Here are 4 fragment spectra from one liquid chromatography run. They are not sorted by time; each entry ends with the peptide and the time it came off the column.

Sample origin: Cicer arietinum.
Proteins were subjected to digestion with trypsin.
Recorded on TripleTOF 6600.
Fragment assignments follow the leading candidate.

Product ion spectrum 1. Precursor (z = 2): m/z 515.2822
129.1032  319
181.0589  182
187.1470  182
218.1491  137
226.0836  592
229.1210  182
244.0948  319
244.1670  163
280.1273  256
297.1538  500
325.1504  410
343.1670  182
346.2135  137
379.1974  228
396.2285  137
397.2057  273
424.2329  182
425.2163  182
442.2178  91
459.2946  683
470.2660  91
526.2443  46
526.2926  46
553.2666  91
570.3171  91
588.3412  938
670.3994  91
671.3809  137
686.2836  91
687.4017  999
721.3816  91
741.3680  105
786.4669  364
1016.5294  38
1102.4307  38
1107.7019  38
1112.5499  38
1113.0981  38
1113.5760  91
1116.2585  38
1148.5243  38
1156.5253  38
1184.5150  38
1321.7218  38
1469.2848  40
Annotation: {"129.10": "y1-H2O", "218.15": "y2", "226.08": "b2-H2O", "229.12": "internal-VE", "244.09": "b2", "325.15": "b3-H2O", "343.17": "b3", "346.21": "y3", "459.29": "y4", "470.27": "internal-VELQ", "553.27": "b5-H2O", "570.32": "y5-H2O", "588.34": "y5", "687.40": "y6", "786.47": "y7"}
Proposed peptide: ENVVELQAK - 99%
Elution time: 21.3 minutes

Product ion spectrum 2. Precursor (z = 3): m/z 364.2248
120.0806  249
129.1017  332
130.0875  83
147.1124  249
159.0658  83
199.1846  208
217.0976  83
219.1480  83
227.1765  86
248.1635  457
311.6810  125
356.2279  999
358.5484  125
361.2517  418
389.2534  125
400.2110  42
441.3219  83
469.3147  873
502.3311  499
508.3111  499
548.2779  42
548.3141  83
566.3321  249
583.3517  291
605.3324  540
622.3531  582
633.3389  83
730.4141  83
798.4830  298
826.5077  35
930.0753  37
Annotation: {"120.08": "imm F", "129.10": "y1-H2O", "130.09": "y1-NH3", "147.11": "y1", "248.16": "y2", "311.68": "y5++", "356.23": "b4", "358.55": "parent-NH3+++", "469.31": "b5", "508.31": "y4", "566.33": "b6-NH3", "583.35": "b6", "605.33": "y5-NH3", "622.35": "y5", "730.41": "b7"}
Proposed peptide: KGVAINFITK - 99%
Elution time: 24.8 minutes

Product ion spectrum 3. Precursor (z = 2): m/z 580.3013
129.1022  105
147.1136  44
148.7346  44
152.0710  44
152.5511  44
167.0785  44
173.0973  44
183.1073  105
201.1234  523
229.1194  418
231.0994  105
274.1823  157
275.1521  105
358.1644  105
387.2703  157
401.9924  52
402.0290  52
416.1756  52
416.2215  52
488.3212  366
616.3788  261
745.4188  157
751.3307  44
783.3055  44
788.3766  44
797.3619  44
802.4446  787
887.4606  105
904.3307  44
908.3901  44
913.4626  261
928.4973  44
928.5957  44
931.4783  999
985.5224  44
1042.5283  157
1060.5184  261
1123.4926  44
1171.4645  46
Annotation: {"201.12": "a2", "229.12": "b2", "274.18": "y2", "358.16": "b3", "387.27": "y3", "416.18": "internal-GEQT", "488.32": "y4", "616.38": "y5", "745.42": "y6", "802.44": "y7", "913.46": "y8-H2O", "931.48": "y8", "1042.53": "y9-H2O", "1060.52": "y9"}
Proposed peptide: VEEGEQTIVR - 99%
Elution time: 19.1 minutes

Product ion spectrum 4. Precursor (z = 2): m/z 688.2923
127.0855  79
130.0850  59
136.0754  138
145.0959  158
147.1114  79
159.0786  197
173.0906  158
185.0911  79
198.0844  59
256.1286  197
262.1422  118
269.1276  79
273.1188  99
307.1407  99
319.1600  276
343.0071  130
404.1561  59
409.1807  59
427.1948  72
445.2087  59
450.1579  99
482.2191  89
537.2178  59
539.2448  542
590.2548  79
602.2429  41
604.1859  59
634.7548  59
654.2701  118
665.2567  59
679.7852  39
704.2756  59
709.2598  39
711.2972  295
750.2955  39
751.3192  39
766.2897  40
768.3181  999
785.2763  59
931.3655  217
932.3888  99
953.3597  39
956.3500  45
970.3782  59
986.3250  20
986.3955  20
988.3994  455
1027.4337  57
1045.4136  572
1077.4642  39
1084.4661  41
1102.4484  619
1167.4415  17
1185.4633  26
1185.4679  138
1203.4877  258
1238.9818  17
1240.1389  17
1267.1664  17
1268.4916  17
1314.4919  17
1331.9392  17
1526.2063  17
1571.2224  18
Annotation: {"130.09": "y1-NH3", "136.08": "imm Y", "145.10": "a2", "147.11": "y1", "173.09": "b2", "256.13": "b3-H2O", "262.14": "y2", "273.12": "internal-TGGG", "319.16": "y3", "427.19": "b6-H2O", "445.21": "b6", "482.22": "y4", "539.24": "y5", "590.25": "b7-H2O", "602.24": "y13++", "654.27": "y6", "679.79": "parent-NH3++", "711.30": "y7", "750.30": "y8-H2O", "768.32": "y8", "931.37": "y9", "970.38": "y10-H2O", "988.40": "y10", "1045.41": "y11", "1102.45": "y12", "1185.47": "y13-H2O", "1203.49": "y13"}
Proposed peptide: ATTGGGYGGDGYGDK - 99%
Elution time: 17.3 minutes